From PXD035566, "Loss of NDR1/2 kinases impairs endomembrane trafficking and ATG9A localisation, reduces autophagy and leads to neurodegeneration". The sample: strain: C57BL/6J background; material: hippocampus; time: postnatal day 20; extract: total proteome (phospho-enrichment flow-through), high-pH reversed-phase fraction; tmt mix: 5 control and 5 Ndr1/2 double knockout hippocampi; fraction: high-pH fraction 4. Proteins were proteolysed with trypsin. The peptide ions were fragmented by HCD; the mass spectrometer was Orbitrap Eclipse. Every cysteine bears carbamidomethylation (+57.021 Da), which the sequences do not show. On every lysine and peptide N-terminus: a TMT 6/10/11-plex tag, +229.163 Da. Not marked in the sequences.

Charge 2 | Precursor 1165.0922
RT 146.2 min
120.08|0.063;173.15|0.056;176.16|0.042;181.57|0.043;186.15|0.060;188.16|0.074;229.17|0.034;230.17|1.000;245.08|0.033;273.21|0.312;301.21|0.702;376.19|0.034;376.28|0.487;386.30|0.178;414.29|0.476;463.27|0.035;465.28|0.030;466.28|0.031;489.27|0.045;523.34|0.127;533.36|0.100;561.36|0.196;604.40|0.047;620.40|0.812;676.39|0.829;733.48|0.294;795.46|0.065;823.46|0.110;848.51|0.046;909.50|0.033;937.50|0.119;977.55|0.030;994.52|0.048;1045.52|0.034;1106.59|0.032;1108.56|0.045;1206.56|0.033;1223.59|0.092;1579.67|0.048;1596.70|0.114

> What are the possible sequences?
ALFDFNGNDEEDLPFK
P(correct): 99%

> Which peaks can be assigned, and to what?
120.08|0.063 Imm-F;173.15|0.056 unknown;176.16|0.042 unknown;181.57|0.043 unknown;186.15|0.060 unknown;188.16|0.074 unknown;229.17|0.034 unknown;230.17|1.000 tag ion;245.08|0.033 DE internal;273.21|0.312 a1+;301.21|0.702 b1+;376.19|0.034 LFD internal;376.28|0.487 y1+;386.30|0.178 a2+;414.29|0.476 b2+;463.27|0.035 unknown;465.28|0.030 unknown;466.28|0.031 unknown;489.27|0.045 unknown;523.34|0.127 y2+;533.36|0.100 a3+;561.36|0.196 b3+;604.40|0.047 unknown;620.40|0.812 y3+;676.39|0.829 b4+;733.48|0.294 y4+;795.46|0.065 a5+;823.46|0.110 b5+;848.51|0.046 y5+;909.50|0.033 a6+;937.50|0.119 b6+;977.55|0.030 y6+;994.52|0.048 b7+;1045.52|0.034 unknown;1106.59|0.032 y7+;1108.56|0.045 b8+;1206.56|0.033 b9-NH3+;1223.59|0.092 b9+;1579.67|0.048 b12-NH3+;1596.70|0.114 b12+

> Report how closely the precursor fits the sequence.
The mass error is +0.8 ppm, as the calculated m/z is 1165.0913.

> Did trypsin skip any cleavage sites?
Count: 0.

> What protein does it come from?
Adapter molecule crk (Crk, Q64010), residues 139 to 154.